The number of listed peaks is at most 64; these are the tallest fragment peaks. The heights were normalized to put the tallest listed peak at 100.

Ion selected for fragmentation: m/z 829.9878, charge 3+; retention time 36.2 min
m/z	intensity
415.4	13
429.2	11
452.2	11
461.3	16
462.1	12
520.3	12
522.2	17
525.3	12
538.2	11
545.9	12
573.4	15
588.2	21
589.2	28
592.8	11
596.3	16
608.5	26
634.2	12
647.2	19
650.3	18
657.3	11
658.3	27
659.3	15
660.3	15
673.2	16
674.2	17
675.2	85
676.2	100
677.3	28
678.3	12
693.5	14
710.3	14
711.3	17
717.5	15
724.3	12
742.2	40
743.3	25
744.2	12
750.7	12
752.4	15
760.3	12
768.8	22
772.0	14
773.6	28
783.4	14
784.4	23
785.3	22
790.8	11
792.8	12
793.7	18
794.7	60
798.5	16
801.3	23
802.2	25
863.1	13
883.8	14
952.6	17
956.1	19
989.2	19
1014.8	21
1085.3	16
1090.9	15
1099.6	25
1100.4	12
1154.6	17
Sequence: DGTGKGDEDNDDDSDDDNFGLSGK
Probability: 0.90
Mods: none
Formula: C96H142N28O50
Calculated mass: 2486.9430 Da
Precursor mass error: -0.6 ppm
Intensity explained: 16%
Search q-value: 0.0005
Species: Trypanosoma cruzi
Observed mass: 2486.942 Da
Order not shown by the fragments: D1-E8, D9-D13, G20-K24
Ion assignments: 742.2 -> b_8-H2O | 608.5 -> y_6 | 743.3 -> b_8-H2O isotope | 768.8 -> b_15++ | 711.3 -> b_14++ | 952.6 -> y_9 | 1154.6 -> y_11 | 461.3 -> y_5 | 883.8 -> b_17++ | 760.3 -> b_8

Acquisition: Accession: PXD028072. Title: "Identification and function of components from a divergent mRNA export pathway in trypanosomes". Organism(s): Trypanosoma cruzi Dm28c. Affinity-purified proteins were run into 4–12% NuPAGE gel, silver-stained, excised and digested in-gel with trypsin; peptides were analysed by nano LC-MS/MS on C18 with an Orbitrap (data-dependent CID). Sample conditions: strain: Dm28c; treatment: pull-down bait TceIF4AIII. Protease: trypsin. Spectrometer: LTQ Orbitrap XL ETD. Fragment m/z values are accurate only to about 0.5.